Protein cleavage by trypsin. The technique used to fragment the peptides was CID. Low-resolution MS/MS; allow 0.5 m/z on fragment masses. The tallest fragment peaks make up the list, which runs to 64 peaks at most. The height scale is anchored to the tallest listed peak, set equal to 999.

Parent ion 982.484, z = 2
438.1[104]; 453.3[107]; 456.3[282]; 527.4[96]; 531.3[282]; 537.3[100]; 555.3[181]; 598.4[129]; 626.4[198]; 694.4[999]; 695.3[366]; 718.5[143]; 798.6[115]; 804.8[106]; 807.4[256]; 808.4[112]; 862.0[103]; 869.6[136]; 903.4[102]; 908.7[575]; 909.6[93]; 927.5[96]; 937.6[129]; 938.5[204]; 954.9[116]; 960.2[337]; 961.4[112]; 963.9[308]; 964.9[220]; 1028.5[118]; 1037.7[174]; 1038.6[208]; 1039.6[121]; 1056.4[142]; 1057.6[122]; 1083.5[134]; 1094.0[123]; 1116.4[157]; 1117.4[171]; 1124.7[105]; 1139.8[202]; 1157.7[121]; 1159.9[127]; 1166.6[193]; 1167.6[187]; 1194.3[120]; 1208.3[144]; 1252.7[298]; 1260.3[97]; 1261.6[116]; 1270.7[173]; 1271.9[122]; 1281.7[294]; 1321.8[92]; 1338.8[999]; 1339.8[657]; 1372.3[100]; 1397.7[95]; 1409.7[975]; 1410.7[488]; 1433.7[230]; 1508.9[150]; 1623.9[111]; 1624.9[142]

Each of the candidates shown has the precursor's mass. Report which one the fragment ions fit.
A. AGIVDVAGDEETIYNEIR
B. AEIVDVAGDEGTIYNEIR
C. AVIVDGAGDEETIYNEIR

Best fit: A

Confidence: near certain
Ions assigned:
mz,ion
456.3,b5
527.4,a6
531.3,y4
537.3,b6-H2O
555.3,b6
598.4,a7
626.4,b7
694.4,y5
695.3,y5 isotope
798.6,b9
807.4,y6
808.4,y6 isotope
862.0,y15++
908.7,y7
909.6,y7 isotope
927.5,b10
1028.5,a11
1037.7,y8
1038.6,b11-H2O
1039.6,b11-H2O isotope
1056.4,b11
1157.7,b12
1166.6,y9
1252.7,b13-H2O
1270.7,b13
1271.9,b13 isotope
1281.7,y10
1338.8,y11
1339.8,y11 isotope
1409.7,y12
1410.7,y12 isotope
1433.7,b14
1508.9,y13
1623.9,y14